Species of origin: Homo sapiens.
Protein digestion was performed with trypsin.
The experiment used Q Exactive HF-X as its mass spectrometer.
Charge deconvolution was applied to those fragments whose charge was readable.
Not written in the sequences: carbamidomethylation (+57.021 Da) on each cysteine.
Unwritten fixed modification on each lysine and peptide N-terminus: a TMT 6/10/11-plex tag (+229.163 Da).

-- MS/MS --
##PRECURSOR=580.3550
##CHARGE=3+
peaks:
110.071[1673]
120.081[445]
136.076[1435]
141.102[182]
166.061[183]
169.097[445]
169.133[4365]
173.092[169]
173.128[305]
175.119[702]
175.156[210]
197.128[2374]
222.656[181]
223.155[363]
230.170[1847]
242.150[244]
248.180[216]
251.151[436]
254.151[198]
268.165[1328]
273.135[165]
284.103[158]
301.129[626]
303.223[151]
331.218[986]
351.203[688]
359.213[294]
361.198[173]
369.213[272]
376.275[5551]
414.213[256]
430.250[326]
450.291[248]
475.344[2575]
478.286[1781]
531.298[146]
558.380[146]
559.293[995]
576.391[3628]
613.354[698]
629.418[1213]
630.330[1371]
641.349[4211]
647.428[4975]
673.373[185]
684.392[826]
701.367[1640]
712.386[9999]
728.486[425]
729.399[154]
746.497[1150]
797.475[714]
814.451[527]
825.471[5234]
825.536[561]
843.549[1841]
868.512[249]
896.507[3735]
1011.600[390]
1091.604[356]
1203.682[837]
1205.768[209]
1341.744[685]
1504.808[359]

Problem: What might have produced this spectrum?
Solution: TFYALAPVATVK
Chance of being right: 0.99

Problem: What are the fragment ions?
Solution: 120.08 [imm. F], 136.08 [imm. Y], 141.10 [int AP-CO], 169.10 [int AP], 169.13 [int PV-CO], 173.09 [int AT], 197.13 [int PV], 230.17 [intact tag], 268.17 [int APV], 303.22 [a(1)+], 331.22 [b(1)+], 369.21 [int PVAT], 376.28 [y(1)+], 450.29 [a(2)+], 475.34 [y(2)+], 478.29 [b(2)+], 558.38 [y(3)-H2O+], 576.39 [y(3)+], 613.35 [a(3)+], 629.42 [y(4)-H2O+], 641.35 [b(3)+], 647.43 [y(4)+], 684.39 [a(4)+], 712.39 [b(4)+], 728.49 [y(5)-H2O+], 746.50 [y(5)+], 797.48 [a(5)+], 825.47 [b(5)+], 825.54 [y(6)-H2O+], 843.55 [y(6)+], 868.51 [a(6)+], 896.51 [b(6)+]

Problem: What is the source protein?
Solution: Gastric triacylglycerol lipase (LIPF, P07098), residues 194 to 205.